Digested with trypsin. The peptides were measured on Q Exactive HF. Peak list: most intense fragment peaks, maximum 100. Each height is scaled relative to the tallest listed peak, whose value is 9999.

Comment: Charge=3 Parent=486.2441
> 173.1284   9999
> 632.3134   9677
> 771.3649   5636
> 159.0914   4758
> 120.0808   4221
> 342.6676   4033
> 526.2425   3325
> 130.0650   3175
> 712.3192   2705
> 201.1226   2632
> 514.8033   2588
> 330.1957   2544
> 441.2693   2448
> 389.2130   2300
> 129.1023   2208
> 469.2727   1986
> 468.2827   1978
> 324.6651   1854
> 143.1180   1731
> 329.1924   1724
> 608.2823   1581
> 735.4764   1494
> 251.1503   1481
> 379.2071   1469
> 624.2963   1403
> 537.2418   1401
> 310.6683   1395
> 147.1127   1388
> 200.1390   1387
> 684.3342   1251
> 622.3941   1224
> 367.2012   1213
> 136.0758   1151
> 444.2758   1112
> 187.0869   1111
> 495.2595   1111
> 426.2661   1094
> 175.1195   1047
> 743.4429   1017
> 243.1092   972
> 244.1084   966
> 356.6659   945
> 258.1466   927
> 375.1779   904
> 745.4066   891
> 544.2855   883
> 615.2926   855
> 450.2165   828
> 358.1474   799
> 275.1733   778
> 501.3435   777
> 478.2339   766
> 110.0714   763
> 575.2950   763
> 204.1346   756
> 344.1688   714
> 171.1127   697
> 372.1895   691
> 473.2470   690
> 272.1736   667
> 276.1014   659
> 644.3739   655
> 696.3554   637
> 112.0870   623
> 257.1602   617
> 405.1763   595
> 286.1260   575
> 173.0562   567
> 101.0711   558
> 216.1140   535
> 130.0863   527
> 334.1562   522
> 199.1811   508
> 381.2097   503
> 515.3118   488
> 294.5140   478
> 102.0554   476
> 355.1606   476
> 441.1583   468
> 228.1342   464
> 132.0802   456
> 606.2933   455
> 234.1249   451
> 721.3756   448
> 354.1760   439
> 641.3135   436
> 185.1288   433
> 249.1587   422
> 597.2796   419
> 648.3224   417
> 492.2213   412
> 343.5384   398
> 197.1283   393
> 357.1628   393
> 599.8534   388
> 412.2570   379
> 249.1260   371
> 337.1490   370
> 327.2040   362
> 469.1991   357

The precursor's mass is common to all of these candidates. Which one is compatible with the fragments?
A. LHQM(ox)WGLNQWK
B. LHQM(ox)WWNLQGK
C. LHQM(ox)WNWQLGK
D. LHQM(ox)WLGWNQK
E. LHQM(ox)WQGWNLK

Answer: D
Count of matched b and y ions: 8 for A, 8 for B, 8 for C, 11 for D and 7 for E.

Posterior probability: 0.99
Identified fragments: immonium Q = 101.0711, immonium H = 110.0714, y1-18 = 129.1023, y1-17 = 130.0863, y1 = 147.1127, immonium W = 159.0914, b2 = 251.1503, y2-18 = 257.1602, y2-17 = 258.1466, y2 = 275.1733, b5^2 = 356.6659, y3-17 = 372.1895, b3 = 379.2071, y3 = 389.2130, b4 = 526.2425, y4 = 575.2950, y5-17 = 615.2926, y5 = 632.3134, b5-64 = 648.3224, b5 = 712.3192, y6 = 745.4066